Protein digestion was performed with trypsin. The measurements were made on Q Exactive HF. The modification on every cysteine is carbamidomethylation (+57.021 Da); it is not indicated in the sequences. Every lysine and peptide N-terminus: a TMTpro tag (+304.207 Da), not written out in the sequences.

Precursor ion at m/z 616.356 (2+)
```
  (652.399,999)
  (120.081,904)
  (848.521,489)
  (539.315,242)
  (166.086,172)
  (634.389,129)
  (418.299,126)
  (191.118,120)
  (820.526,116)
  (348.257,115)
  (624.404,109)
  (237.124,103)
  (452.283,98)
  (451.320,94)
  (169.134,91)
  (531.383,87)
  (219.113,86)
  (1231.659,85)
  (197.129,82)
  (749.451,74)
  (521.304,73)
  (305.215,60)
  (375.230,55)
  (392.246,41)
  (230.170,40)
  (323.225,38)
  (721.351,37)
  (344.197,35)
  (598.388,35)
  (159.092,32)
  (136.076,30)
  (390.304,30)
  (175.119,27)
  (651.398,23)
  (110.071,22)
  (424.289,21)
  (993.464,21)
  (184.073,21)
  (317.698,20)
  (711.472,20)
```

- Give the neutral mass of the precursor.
  1230.697 Da, which is the difference m/z − 1.00728 multiplied by 2.

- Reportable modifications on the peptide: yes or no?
  No modifications to list.

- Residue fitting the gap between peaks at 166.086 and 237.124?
  The peaks are 71.038 apart, matching alanine (A) with residue mass 71.037.

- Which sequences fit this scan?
  * FSLPVFAF (very strong, 99%)

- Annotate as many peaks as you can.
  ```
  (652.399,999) [b3]
  (120.081,904) [Imm-F]
  (848.521,489) [b5]
  (539.315,242) [b2]
  (166.086,172) [y1]
  (634.389,129) [b3-H2O]
  (418.299,126) [n/a]
  (191.118,120) [n/a]
  (820.526,116) [a5]
  (348.257,115) [n/a]
  (624.404,109) [a3]
  (237.124,103) [y2]
  (452.283,98) [b1]
  (451.320,94) [n/a]
  (169.134,91) [internal PV-CO]
  (531.383,87) [n/a]
  (219.113,86) [y2-H2O]
  (1231.659,85) [n/a]
  (197.129,82) [internal PV]
  (749.451,74) [b4]
  (521.304,73) [b2-H2O]
  (305.215,60) [intact tag]
  (375.230,55) [n/a]
  (392.246,41) [n/a]
  (230.170,40) [n/a]
  (323.225,38) [n/a]
  (721.351,37) [n/a]
  (344.197,35) [internal PVF]
  (598.388,35) [n/a]
  (159.092,32) [n/a]
  (136.076,30) [n/a]
  (390.304,30) [n/a]
  (175.119,27) [n/a]
  (651.398,23) [n/a]
  (110.071,22) [n/a]
  (424.289,21) [a1]
  (993.464,21) [n/a]
  (184.073,21) [n/a]
  (317.698,20) [n/a]
  (711.472,20) [n/a]
```

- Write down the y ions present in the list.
  y1 and y2.

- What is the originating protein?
  eEF1A lysine and N-terminal methyltransferase (Mettl13, A0A8I5ZV13), residues 200 to 207.

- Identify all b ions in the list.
  b1, b2, b3, b4 and b5.

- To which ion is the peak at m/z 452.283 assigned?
  Peak m/z 452.283 -> b1: the first residue (F), charge 1+.